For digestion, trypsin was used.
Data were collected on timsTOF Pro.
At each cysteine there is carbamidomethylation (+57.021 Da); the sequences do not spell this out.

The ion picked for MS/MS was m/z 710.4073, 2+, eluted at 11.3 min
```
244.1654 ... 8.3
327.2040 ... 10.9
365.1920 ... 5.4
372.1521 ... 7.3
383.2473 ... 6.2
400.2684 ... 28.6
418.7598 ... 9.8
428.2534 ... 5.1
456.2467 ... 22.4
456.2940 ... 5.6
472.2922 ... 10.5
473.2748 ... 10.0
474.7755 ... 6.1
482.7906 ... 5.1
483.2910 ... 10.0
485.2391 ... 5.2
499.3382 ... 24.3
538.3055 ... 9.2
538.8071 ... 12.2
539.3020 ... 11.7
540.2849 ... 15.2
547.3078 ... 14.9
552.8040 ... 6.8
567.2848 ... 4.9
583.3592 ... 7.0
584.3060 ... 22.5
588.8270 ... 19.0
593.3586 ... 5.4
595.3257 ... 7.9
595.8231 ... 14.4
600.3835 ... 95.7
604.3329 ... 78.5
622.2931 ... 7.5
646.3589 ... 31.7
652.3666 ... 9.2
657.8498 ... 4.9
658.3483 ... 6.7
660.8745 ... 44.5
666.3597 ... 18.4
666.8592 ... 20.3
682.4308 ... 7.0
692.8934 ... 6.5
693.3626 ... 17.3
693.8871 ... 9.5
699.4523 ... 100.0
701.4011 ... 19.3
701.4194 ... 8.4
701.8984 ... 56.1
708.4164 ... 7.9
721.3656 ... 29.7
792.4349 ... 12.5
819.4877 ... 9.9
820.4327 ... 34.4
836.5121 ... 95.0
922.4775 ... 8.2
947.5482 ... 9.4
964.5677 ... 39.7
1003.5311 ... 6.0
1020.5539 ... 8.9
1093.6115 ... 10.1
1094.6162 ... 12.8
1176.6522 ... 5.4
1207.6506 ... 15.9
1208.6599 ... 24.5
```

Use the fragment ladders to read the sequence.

Precursor (2+) at m/z 710.4073: neutral mass 1418.800 Da.

Beginning at water plus a proton (19.018), read the y ions from the C-terminus:
y2 244.1654: +225.1476 = a gap (could be K + P, in either order)
y3 400.2684: +156.1030 = R
y4 499.3382: +99.0698 = V
y5 600.3835: +101.0453 = T
y6 699.4523: +99.0688 = V
y7 836.5121: +137.0598 = H
y8 964.5677: +128.0556 = Q
y9 1093.6115: +129.0438 = E
y10 1207.6506: +114.0391 = N
Interval from the last y ion to the full peptide (MH+): 212.16 = a gap (could be L/I + V, in either order)

The b-ion series, read from the N-terminus, with a start of 1.007 (one proton):
b(n) 327.2040: +326.1967 = an unresolved gap
b(n) 456.2467: +129.0427 = E
b(n) 584.3060: +128.0593 = Q
b(n) 721.3656: +137.0596 = H
b(n) 820.4327: +99.0671 = V
b(n) 1020.5539: +200.1212 = a gap (could be L/I + S, or T + V, in either order)
b(n) 1176.6522: +156.0983 = R
Subtracting water and the last b ion from MH+: 225.14 = a gap (could be K + P, in either order)

Sequence with mass gaps: (212.16 Da)NEQHVTVR(225.1476 Da).

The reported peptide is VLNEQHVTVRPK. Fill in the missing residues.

212.16 = VL (calculated 212.152)
225.1476 = PK (calculated 225.148)
Its calculated mass is 1418.799 Da, and the precursor gives 1418.800.

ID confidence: 0.99
Peak identities: 244.1654 is y2+; 327.2040 is b3+; 365.1920 is int(QHV); 372.1521 is int(NEQ); 400.2684 is y3+; 418.7598 is y7++; 428.2534 is a4+; 456.2467 is b4+; 456.2940 is int(VTVR); 482.7906 is y8++; 485.2391 is int(LNEQ); 499.3382 is y4+; 538.3055 is y9-H2O++; 538.8071 is y9-H2O++ M+1; 547.3078 is y9++; 567.2848 is b5-NH3+; 583.3592 is y5-NH3+; 584.3060 is b5+; 588.8270 is b10++; 595.3257 is y10-H2O++; 595.8231 is y10-NH3++; 600.3835 is y5+; 604.3329 is y10++; 652.3666 is y11-NH3++; 660.8745 is y11++; 682.4308 is y6-NH3+; 699.4523 is y6+; 701.4011 is precursor-H2O++; 701.8984 is precursor-NH3++; 721.3656 is b6+; 792.4349 is a7+; 819.4877 is y7-NH3+; 820.4327 is b7+; 836.5121 is y7+; 947.5482 is y8-NH3+; 964.5677 is y8+; 1003.5311 is b9-NH3+; 1020.5539 is b9+; 1093.6115 is y9+; 1094.6162 is y9+ M+1; 1176.6522 is b10+; 1207.6506 is y10+